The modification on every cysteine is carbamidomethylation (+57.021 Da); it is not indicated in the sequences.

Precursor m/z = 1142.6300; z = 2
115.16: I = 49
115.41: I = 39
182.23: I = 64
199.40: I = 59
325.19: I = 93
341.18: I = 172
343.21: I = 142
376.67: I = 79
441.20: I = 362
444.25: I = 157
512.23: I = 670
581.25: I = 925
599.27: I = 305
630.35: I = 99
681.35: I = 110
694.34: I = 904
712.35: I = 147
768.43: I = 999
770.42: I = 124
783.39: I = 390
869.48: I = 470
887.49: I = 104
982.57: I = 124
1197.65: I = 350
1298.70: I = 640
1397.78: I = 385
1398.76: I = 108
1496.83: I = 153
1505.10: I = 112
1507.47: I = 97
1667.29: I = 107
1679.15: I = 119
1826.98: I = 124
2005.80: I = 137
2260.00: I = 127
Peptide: AVTSVTASAVVTTNLTPVQTPAR (0.99)
Modifications: none
Elemental formula: C98H170N28O34
Theoretical neutral mass: 2283.2434 Da
Mass error: +0.9 ppm
Share of listed intensity explained: 47%
Backbone bonds with an ion: 11 of 22
Measured neutral mass: 2283.245 Da
Order not shown by the fragments: A1-V5, T6-A7, S8-A9, T13-N14, P17-Q19, P21-R23
Ion assignments: y3 (343.21), y4 (444.25), y7 (768.43), y8 (869.48), y9 (982.57), y11 (1197.65), y12 (1298.70), y13 (1397.78), y14 (1496.83), y18 (1826.98), b7 (630.35), b10 (887.49), b4-H2O (341.18), b9-H2O (770.42), b15-NH3 (1398.76), int PVQ (325.19)

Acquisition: Organism of origin: Homo sapiens. The digest was prepared with trypsin. Frag. method: HCD.